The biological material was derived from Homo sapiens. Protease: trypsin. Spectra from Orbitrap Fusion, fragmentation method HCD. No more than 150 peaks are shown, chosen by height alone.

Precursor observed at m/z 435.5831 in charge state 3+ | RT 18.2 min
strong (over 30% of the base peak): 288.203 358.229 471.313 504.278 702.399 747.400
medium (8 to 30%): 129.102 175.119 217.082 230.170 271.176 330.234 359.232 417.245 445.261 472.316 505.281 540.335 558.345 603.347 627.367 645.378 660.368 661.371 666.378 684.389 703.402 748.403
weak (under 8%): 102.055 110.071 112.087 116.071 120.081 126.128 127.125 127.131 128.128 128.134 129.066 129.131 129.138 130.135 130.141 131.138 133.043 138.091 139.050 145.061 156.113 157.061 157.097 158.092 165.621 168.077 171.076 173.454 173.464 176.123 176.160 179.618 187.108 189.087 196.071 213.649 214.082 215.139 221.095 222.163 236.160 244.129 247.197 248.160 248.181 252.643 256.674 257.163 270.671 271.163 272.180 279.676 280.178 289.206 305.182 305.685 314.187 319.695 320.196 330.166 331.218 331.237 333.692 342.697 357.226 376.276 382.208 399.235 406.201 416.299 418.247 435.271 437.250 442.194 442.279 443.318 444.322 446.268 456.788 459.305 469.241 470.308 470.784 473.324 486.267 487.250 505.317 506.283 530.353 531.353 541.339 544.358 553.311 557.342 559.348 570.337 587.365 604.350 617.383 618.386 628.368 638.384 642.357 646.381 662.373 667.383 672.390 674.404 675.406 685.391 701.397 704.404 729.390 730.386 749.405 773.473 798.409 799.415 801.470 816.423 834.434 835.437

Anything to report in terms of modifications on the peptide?
Yes, it is modified: a TMT 6/10/11-plex tag on the N-terminus.

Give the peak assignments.
  102.055 imm(E)
  112.087 imm(R-17)
  126.128 reporter
  127.125 reporter
  127.131 reporter
  128.128 reporter
  128.134 reporter
  129.102 int GV-28
  129.131 reporter
  129.138 reporter
  130.135 reporter
  130.141 reporter
  131.138 reporter
  145.061 int SG
  157.097 int GV
  158.092 y(1)-17
  175.119 y(1)
  176.123 y(1) M+1
  187.108 int VS
  189.087 int SE-28
  217.082 int SE
  230.170 cleaved tag
  244.129 y(4)-17(2+)
  252.643 y(4)(2+)
  271.176 y(2)-17
  272.180 y(2)-17 M+1
  288.203 y(2)
  289.206 y(2) M+1
  330.166 int SEI
  330.234 a(1)
  331.237 a(1) M+1
  358.229 b(1)
  359.232 b(1) M+1
  399.235 y(3)-18
  417.245 y(3)
  418.247 y(3) M+1
  443.318 a(2)
  444.322 a(2) M+1
  471.313 b(2)
  472.316 b(2) M+1
  473.324 b(2) M+2
  486.267 y(4)-18
  487.250 y(4)-17
  504.278 y(4)
  505.281 y(4) M+1
  506.283 y(4) M+2
  530.353 a(3)
  531.353 a(3) M+1
  540.335 b(3)-18
  541.339 b(3)-18 M+1
  558.345 b(3)
  559.348 b(3) M+1
  603.347 y(5)
  604.350 y(5) M+1
  617.383 a(4)
  618.386 a(4) M+1
  627.367 b(4)-18
  628.368 b(4)-18 M+1
  642.357 y(6)-18
  645.378 b(4)
  646.381 b(4) M+1
  660.368 y(6)
  661.371 y(6) M+1
  662.373 y(6) M+2
  674.404 a(5)
  675.406 a(5) M+1
  684.389 b(5)-18
  685.391 b(5)-18 M+1
  702.399 b(5)
  703.402 b(5) M+1
  704.404 b(5) M+2
  729.390 y(7)-18
  747.400 y(7)
  748.403 y(7) M+1
  749.405 y(7) M+2
  773.473 a(6)
  801.470 b(6)
  816.423 y(8)-18
  834.434 y(8)
  835.437 y(8) M+1

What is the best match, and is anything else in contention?
1. [+229.1629]-QLSSGVSEIR (secure)